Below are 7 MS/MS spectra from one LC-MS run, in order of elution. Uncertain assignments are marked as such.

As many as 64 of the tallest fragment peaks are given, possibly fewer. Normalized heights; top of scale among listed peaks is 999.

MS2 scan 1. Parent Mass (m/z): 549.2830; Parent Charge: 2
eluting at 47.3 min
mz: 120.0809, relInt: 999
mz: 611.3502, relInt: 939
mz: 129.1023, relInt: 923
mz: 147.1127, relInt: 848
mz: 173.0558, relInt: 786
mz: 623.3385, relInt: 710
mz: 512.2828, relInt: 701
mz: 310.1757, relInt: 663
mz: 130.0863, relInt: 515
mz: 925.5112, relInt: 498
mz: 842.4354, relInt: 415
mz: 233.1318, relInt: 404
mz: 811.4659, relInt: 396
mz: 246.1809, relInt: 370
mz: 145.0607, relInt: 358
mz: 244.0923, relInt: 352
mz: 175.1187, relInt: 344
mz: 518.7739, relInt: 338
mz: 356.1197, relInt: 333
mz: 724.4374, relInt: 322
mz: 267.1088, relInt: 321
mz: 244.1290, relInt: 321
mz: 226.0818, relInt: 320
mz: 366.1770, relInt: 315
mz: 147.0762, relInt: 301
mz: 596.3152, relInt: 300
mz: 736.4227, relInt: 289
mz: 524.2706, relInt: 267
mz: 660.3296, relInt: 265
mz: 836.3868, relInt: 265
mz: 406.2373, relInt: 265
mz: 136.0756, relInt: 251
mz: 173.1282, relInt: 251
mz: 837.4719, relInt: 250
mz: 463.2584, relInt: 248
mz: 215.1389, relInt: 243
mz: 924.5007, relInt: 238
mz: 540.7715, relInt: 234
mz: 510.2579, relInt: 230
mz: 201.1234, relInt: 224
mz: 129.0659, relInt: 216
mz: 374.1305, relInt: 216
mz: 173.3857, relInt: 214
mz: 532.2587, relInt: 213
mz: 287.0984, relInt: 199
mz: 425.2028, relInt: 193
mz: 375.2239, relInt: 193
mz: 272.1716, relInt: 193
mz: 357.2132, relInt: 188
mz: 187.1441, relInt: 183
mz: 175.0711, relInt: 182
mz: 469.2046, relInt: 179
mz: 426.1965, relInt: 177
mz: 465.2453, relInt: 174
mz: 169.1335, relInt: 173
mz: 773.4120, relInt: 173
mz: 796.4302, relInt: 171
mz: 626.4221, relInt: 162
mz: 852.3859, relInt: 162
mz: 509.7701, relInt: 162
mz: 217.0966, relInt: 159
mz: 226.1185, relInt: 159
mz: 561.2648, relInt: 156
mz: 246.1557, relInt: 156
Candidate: [Carbamyl]-ENSIVHEVK (90%)
Theoretical neutral mass: 1096.5513 Da | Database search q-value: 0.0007 | Observed mass: 1096.551 Da | Residues the ladder does not order: none
Annotation: y1-H2O 129.1023 | y1-NH3 130.0863 | a1 145.0607 | y1 147.1127 | b1 173.0558 | y2 246.1809 | b2 287.0984 | b3-H2O 356.1197 | y3-H2O 357.2132 | int(VHE) 366.1770 | b3 374.1305 | y3 375.2239 | y7^2 406.2373 | y8^2 463.2584 | int(VHEV) 465.2453 | b4-H2O 469.2046 | y4 512.2828 | prec-NH3^2 540.7715 | y5 611.3502 | y6 724.4374 | y7 811.4659 | b7 852.3859 | y8 925.5112

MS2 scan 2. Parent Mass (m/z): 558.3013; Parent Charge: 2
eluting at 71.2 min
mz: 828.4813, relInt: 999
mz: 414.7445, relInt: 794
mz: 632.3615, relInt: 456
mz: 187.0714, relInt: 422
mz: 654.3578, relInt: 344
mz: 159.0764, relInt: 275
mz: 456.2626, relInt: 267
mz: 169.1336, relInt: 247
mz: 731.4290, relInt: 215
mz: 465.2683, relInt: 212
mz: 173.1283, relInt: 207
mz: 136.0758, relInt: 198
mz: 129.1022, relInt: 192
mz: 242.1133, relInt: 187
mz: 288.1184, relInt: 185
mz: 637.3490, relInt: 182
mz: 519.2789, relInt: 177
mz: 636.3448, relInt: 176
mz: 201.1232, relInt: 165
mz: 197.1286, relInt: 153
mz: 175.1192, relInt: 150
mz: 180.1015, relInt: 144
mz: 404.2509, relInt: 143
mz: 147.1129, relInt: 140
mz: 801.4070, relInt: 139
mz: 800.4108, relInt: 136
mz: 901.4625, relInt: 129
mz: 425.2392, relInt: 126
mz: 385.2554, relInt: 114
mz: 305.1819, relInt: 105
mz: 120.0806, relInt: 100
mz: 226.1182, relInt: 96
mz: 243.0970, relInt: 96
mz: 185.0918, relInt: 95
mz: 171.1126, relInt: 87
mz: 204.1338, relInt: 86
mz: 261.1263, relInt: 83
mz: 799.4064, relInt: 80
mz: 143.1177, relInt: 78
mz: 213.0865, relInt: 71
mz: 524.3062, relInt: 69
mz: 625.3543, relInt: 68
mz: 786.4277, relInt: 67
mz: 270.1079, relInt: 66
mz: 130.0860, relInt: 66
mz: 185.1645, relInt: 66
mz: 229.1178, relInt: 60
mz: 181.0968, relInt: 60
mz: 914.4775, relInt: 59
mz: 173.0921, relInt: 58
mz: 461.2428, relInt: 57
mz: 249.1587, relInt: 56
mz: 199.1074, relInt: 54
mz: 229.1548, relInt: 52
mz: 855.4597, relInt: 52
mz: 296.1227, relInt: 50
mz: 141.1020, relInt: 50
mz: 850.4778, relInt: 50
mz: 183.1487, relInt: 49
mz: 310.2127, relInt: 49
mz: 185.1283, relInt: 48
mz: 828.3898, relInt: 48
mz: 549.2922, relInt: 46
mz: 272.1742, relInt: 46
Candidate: DATPVLDVTGK (99%)
Theoretical neutral mass: 1114.5870 Da | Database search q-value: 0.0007 | Observed mass: 1114.588 Da | Residues the ladder does not order: D1-A2
Annotation: y1-H2O 129.1022 | y1-NH3 130.0860 | y1 147.1129 | a2 159.0764 | int(PV-CO) 169.1336 | int(TP-CO) 171.1126 | int(AT) 173.0921 | int(VT-CO) 173.1283 | int(TP-H2O) 181.0968 | b2 187.0714 | int(PV) 197.1286 | int(TP) 199.1074 | int(VT) 201.1232 | y2 204.1338 | int(LD) 229.1178 | b3-H2O 270.1079 | b3 288.1184 | y3 305.1819 | int(PVL) 310.2127 | y4 404.2509 | y8^2 414.7445 | int(PVLD) 425.2392 | y9-H2O^2 456.2626 | y9^2 465.2683 | y5 519.2789 | int(PVLDV) 524.3062 | prec-H2O^2 549.2922 | int(PVLDVT) 625.3543 | y6 632.3615 | y7 731.4290 | y8 828.4813

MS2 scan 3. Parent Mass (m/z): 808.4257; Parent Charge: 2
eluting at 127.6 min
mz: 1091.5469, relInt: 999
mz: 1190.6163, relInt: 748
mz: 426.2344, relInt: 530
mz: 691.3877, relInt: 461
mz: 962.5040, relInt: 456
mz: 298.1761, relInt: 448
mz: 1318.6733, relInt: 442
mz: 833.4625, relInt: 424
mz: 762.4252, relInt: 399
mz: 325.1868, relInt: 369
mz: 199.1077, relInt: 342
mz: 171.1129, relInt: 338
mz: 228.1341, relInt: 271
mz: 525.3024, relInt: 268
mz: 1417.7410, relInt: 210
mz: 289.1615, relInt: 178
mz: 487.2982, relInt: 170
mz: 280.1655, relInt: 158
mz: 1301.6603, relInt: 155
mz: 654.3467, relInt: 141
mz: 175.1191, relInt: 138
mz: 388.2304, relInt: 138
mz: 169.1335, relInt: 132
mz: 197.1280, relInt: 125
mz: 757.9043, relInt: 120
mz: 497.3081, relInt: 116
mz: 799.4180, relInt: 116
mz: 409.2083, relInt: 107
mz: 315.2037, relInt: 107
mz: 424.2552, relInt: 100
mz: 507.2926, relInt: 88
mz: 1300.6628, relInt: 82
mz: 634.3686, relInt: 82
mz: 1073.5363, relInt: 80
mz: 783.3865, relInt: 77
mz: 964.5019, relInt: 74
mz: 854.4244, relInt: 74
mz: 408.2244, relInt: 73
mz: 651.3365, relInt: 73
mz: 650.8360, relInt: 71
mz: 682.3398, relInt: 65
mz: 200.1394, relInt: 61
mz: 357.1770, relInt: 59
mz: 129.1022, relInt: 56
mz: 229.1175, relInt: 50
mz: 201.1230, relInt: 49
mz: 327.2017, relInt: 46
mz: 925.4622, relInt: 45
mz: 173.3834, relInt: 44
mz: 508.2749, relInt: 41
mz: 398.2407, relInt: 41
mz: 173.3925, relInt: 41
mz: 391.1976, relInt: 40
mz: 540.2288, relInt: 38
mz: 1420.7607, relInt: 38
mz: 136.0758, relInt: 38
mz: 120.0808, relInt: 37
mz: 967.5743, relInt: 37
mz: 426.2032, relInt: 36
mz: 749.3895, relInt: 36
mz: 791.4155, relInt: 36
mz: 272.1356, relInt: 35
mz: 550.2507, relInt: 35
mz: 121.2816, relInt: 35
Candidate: unidentified
Observed mass: 1614.837 Da

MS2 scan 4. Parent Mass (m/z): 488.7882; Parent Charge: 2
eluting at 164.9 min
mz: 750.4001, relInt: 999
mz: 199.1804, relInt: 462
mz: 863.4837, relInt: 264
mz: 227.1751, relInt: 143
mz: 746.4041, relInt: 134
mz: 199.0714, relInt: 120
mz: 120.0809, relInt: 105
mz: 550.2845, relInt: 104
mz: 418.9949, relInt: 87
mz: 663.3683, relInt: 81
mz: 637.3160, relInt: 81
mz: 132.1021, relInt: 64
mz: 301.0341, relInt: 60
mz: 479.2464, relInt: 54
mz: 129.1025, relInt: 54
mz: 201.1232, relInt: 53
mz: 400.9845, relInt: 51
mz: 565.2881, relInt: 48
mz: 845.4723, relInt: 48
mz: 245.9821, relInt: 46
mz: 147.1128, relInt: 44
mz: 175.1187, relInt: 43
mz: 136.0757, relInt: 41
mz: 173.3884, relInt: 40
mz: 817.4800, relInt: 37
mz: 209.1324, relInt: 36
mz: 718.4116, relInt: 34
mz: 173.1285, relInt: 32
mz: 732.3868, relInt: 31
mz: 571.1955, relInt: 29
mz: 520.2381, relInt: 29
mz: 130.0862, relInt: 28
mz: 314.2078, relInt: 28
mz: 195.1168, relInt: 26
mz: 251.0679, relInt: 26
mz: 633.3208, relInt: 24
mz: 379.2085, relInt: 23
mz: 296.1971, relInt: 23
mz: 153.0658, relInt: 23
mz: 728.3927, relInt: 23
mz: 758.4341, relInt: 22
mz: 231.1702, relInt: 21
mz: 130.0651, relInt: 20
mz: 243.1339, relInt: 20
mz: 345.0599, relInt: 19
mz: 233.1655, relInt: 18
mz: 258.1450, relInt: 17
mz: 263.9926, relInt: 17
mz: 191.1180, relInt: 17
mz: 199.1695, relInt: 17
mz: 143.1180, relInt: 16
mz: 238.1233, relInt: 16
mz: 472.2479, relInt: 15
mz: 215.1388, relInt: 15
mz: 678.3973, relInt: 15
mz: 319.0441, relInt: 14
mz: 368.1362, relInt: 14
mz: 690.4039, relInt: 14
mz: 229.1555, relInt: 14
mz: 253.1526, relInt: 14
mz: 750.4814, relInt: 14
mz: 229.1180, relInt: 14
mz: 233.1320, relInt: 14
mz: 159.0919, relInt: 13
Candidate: ILSLAPEVL with a sodium ion in place of a proton (+21.982 Da) (unlocalised) (90%)
Observed mass: 975.562 Da
Annotation: y1 132.1021 | int(LS-CO) 173.1285 | a2 199.1804 | int(LS) 201.1232 | b2 227.1751 | y2 231.1702 | b3-H2O 296.1971 | b3 314.2078 | y4 479.2464 | y5 550.2845 | y6 663.3683 | a7 718.4116 | b7-H2O 728.3927 | y7-H2O 732.3868 | b7 746.4041 | y7 750.4001 | a8 817.4800 | b8 845.4723 | y8 863.4837

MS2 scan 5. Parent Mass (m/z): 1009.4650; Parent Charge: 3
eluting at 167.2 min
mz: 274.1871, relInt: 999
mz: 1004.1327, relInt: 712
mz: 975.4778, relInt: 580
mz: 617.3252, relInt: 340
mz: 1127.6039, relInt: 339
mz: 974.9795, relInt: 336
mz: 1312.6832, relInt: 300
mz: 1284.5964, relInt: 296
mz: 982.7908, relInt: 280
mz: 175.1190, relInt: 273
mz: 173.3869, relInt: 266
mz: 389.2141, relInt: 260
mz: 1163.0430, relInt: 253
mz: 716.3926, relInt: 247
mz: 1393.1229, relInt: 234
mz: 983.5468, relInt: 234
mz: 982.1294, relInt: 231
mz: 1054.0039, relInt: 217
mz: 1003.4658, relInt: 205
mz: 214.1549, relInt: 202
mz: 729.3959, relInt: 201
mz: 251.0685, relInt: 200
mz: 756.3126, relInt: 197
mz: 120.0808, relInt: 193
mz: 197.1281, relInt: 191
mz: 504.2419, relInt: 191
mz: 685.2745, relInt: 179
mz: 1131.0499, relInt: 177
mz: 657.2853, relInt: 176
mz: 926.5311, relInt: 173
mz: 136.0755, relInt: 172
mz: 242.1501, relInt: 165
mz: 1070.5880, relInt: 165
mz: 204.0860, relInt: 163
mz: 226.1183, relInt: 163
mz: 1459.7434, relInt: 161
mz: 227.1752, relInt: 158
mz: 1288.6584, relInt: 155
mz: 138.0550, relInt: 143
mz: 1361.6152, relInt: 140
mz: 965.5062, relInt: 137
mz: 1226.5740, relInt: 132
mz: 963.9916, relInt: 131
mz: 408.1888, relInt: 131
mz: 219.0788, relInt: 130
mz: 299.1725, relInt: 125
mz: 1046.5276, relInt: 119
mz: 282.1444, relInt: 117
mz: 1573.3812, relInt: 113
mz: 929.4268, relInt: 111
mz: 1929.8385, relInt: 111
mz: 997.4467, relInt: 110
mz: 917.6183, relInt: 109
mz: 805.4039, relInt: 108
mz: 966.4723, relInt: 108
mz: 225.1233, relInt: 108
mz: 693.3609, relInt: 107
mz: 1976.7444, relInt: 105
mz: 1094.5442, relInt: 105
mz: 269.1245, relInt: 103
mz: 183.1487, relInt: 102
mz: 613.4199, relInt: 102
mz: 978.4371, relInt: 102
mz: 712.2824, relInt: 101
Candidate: unidentified
Observed mass: 3025.373 Da

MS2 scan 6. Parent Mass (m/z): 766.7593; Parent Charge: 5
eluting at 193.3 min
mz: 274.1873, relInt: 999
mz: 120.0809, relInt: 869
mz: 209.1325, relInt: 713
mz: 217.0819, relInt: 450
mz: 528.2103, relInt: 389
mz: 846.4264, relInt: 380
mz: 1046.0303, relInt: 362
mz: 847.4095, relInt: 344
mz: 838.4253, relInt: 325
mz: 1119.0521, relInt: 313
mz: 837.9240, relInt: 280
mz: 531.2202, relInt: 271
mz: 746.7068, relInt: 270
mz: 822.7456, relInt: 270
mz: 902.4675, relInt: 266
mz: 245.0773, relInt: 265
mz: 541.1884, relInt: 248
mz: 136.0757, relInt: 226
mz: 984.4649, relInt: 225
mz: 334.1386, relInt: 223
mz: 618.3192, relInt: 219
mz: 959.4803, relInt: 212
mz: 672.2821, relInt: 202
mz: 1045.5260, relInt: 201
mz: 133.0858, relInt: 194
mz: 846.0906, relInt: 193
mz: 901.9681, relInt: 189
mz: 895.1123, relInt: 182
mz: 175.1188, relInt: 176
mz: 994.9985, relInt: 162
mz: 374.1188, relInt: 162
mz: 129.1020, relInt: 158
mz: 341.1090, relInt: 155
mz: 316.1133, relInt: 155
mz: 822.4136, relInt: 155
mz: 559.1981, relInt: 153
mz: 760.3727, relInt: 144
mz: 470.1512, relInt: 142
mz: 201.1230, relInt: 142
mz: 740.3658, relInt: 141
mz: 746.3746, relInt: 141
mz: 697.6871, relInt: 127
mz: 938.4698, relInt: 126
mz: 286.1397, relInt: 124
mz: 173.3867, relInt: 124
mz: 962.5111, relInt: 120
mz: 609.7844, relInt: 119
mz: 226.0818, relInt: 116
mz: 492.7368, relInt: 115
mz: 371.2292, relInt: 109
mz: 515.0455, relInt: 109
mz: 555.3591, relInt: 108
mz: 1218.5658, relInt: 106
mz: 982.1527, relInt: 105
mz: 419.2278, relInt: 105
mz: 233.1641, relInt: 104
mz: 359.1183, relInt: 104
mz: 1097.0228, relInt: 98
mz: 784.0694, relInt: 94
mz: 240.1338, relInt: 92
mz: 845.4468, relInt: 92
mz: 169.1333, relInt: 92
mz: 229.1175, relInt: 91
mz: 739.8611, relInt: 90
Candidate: ENDEALTDEEFADIFTADKPVLFAYHSYAHDVR via the M+1 peak (99%)
Theoretical neutral mass: 3827.7591 Da | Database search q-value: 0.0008 | Observed mass: 3828.760 Da (M+1 peak) | Residues the ladder does not order: E1-D3, E4-A5, T7-E10, P20-V21, L22-F23, A24-Y25, Y28-D31
Annotation: F immonium 120.0809 | Y immonium 136.0757 | y1 175.1188 | int(DI-CO) 201.1230 | int(TD) 217.0819 | b2-H2O 226.0818 | int(DI) 229.1175 | int(DE) 245.0773 | y2 274.1873 | int(DEA) 316.1133 | int(FAD) 334.1386 | b3-H2O 341.1090 | b3 359.1183 | int(DEE) 374.1188 | b4-H2O 470.1512 | y8^2 492.7368 | b5-H2O 541.1884 | b5 559.1981 | y10^2 609.7844 | b6 672.2821 | y12^2 739.8611 | y12^2+i 740.3658 | y19^3 746.3746 | y19^3+i 746.7068 | y6 760.3727 | y20^3 784.0694 | y21^3 822.4136 | y21^3+i 822.7456 | y14^2 837.9240 | y14^2+i 838.4253 | y22^3 846.0906 | y22^3+i 846.4264 | y7 847.4095 | y23^3 895.1123 | y15^2 901.9681 | y15^2+i 902.4675 | y16^2 959.4803 | y8 984.4649 | y17^2 994.9985 | y18^2 1045.5260 | y18^2+i 1046.0303 | y19^2 1119.0521 | y10 1218.5658

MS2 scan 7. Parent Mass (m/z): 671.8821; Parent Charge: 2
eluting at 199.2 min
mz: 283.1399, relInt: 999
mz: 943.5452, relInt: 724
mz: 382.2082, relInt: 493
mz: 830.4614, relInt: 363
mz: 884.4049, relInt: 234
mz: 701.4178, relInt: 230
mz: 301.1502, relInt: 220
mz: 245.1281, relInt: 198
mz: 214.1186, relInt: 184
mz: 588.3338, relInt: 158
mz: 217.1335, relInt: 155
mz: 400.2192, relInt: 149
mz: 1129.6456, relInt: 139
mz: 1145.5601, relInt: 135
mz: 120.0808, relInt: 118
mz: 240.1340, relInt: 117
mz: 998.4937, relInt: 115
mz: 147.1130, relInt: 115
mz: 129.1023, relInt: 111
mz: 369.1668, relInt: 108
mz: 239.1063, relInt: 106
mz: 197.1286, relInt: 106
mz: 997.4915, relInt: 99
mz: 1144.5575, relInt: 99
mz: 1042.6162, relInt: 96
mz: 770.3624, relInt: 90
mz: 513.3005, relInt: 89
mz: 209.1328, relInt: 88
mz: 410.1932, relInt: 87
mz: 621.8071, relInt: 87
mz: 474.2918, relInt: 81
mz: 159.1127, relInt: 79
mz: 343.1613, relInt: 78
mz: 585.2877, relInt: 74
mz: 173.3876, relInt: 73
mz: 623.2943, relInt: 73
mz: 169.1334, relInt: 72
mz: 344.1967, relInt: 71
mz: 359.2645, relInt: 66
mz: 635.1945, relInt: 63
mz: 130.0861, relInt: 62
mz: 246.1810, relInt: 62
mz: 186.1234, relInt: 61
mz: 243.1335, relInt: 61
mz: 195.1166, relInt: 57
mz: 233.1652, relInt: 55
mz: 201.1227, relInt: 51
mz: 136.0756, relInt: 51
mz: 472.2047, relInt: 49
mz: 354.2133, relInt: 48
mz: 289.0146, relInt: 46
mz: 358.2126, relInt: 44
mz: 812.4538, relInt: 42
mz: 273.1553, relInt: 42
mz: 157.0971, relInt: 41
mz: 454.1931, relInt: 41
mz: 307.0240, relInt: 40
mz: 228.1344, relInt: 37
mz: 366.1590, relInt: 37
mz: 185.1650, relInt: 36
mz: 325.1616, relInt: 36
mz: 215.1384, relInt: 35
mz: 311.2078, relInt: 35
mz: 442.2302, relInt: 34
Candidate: [Carbamyl]-GLSVLELNDLVK (85%)
Theoretical neutral mass: 1341.7504 Da | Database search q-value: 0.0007 | Observed mass: 1341.750 Da | Residues the ladder does not order: G1-L2
Annotation: y1-H2O 129.1023 | y1-NH3 130.0861 | y1 147.1130 | a2 186.1234 | int(LS) 201.1227 | b2 214.1186 | int(LE-CO) 215.1384 | int(LN) 228.1344 | int(LE) 243.1335 | y2 246.1810 | a3 273.1553 | b3-H2O 283.1399 | b3 301.1502 | int(LND) 343.1613 | y3 359.2645 | b4-H2O 382.2082 | b4 400.2192 | int(NDLV) 442.2302 | int(ELND) 472.2047 | y4 474.2918 | b5 513.3005 | y5 588.3338 | y6 701.4178 | y7-H2O 812.4538 | y7 830.4614 | y8 943.5452 | y9 1042.6162 | y10 1129.6456

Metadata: Label-free metaproteomics of stool microbes from healthy volunteers and ulcerative colitis patients, run in parallel with 16S rRNA sequencing, to find proteins differing between the groups. A subset of samples was also enriched with a biotinylated fluorophosphonate probe to profile active serine hydrolases. Recorded for this sample: organism: human gut microbiota; material: fecal microbes (stool). The enzyme used for digestion was trypsin. MS/MS on Orbitrap Fusion, fragmentation by HCD.